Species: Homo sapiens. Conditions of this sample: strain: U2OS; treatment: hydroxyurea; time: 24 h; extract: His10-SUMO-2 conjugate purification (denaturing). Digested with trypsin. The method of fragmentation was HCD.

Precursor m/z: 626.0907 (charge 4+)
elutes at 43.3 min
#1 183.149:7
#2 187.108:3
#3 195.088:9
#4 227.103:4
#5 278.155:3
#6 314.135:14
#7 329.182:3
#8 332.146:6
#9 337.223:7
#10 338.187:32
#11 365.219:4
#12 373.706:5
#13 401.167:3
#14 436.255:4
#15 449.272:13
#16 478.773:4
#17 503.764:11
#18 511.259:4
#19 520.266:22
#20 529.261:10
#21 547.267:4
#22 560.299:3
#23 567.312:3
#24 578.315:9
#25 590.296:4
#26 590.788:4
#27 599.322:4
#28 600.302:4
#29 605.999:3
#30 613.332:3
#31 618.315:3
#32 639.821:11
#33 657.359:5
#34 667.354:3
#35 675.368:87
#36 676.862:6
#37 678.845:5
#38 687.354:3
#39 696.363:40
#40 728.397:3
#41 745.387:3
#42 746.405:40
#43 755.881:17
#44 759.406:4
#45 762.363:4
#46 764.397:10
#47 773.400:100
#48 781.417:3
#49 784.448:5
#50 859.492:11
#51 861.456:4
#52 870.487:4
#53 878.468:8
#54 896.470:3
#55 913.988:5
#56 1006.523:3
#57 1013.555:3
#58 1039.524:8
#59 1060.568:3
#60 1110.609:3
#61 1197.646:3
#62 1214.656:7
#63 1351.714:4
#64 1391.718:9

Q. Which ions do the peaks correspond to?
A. 773.400: b14++; 675.368: y6; 696.363: b12++; 746.405: y7; 338.187: y6++; 314.135: b3-H2O; 449.272: y4; 639.821: b11++; 859.492: y8; 764.397: b14-H2O++; 529.261: internal PESSK; 1391.718: b12; 578.315: y5; 195.088: b2; 878.468: b16++; 332.146: b3; 373.706: y7++; 913.988: b17++; 657.359: y6-H2O; 436.255: internal PGPIA; 478.773: y9++; 365.219: internal LPGP; 227.103: internal PE; 870.487: y16++; 329.182: y6-H2O++; 728.397: y7-H2O; 1013.555: y10; 560.299: y5-H2O; 1110.609: y11; 687.354: b12-H2O++; 401.167: internal PESS

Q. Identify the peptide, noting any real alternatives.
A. {"GHHTETVFNRVLPGPIAPESSKK": 0.99}

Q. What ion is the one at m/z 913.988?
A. m/z 913.988 is due to b17++, that is, the first 17 residues (GHHTETVFNRVLPGPIA), charge 2+.

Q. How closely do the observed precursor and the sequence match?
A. The calculated value is m/z 626.0869, and the resulting error is +6.0 ppm.